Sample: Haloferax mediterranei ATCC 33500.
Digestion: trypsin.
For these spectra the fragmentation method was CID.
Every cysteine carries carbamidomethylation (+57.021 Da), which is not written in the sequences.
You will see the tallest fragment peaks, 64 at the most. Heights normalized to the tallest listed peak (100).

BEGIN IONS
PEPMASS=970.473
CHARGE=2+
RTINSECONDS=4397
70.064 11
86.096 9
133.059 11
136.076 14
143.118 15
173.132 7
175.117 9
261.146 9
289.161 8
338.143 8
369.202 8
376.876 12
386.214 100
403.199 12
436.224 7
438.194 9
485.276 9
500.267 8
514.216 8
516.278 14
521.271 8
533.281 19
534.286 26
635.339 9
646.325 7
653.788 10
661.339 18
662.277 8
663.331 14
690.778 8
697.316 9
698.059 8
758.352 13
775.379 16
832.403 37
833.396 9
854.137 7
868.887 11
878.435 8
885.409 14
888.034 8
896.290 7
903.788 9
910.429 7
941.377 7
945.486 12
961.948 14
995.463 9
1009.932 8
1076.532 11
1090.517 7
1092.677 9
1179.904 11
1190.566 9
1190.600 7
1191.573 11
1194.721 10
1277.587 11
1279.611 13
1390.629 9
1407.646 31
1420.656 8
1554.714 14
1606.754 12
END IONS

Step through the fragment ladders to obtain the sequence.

The precursor m/z of 970.473 at charge 2+ translates to a neutral mass of 1938.931 Da.

y series, C-terminal end first, starting from the mass of water plus a proton (19.018):
y1 175.117: +156.099 = R
y2 289.161: +114.044 = N
y3 386.214: +97.053 = P
y4 533.281: +147.067 = F
y5 661.339: +128.058 = Q
y6 775.379: +114.040 = N
y7 832.403: +57.024 = G
y8 945.486: +113.083 = L/I
y9 1076.532: +131.046 = M
y10 1190.566: +114.034 = N
y11 1277.587: +87.021 = S
y ion 1606.754: +329.167 = an unread stretch
From the last y ion up to MH+: 333.18 = an unread stretch

Starting from a proton (1.007), the b series reads from the N-terminus:
b ion 534.286: +533.279 = an unread stretch
b ion 663.331: +129.045 = E
b ion 1407.646: +744.315 = an unread stretch
b ion 1554.714: +147.068 = F
From the end of the b ladder to the whole peptide (MH+, less water): 367.21 = an unread stretch

Between the cleavages of b 534.286 and y 1606.754, by the precursor mass: 200.09 = a mass that would fit A + E

Result: (333.18 Da)(200.09 Da)ESNMLGNQFPNR, incomplete where a mass is shown. Leu and Ile weigh the same, so both are written L.

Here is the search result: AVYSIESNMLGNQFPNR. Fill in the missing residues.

The gap of 333.18 is AVY, calculated 333.169.
The gap of 200.09 is SI, calculated 200.116.
Whole peptide: calculated 1938.926 Da, measured 1938.931.

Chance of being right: 0.99
Ions assigned: 386.21 = y3, 832.40 = y7, 1407.65 = b13, 534.29 = b5, 533.28 = y4, 661.34 = y5, 775.38 = y6, 143.12 = a2, 1554.71 = b14, 136.08 = Y immonium, 961.95 = parent-NH3++, 885.41 = y15++, 663.33 = b6, 516.28 = b5-H2O, 758.35 = y6-NH3, 945.49 = y8, 403.20 = b4-H2O, 1606.75 = y14, 1076.53 = y9, 70.06 = P immonium, 1277.59 = y11, 1191.57 = y10 13C, 635.34 = a6, 86.10 = L/I immonium, 1390.63 = b13-NH3, 175.12 = y1, 1190.57 = y10, 289.16 = y2, 1090.52 = b10-H2O